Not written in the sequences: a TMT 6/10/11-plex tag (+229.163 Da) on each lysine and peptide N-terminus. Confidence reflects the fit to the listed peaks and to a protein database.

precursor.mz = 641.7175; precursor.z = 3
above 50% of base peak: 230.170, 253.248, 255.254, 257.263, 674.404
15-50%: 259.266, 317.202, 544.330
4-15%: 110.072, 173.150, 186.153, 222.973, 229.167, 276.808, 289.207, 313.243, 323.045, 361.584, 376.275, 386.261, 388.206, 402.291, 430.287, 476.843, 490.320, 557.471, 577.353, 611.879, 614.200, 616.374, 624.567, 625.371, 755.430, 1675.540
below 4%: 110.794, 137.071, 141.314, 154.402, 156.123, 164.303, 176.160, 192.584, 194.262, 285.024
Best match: SINPNHKPSNK 99%
PTMs: only the fixed ones | Elemental formula: C76[13C]12H146N21[15N]3O23 | Theoretical neutral mass: 1922.1306 Da | Precursor error: +0.0 ppm | Matched intensity: 41% | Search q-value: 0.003 | Protein: NADPH-dependent aldehyde reductase 1 (KIW84_040221, A0A9D4X4R2) | Position in protein: 29-39 | Species: Pisum sativum | Precursor neutral mass: 1922.131 Da | Peptide ends: one end was not made by the enzyme
Peak assignments: 376.275 = y1; 490.320 = y2; 577.353 = y3; 674.404 = y4; 317.202 = b1; 430.287 = b2; 544.330 = b3; 755.430 = b5; 625.371 = b7^2; 616.374 = b7-18^2; 289.207 = a1; 402.291 = a2; 110.072 = imm H; 230.170 = intact tag

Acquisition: Sample origin: Lathyrus oleraceus subsp. oleraceus. Recorded for this sample: material: seed protein isolate. Proteolysis was carried out with trypsin. Run on Q Exactive.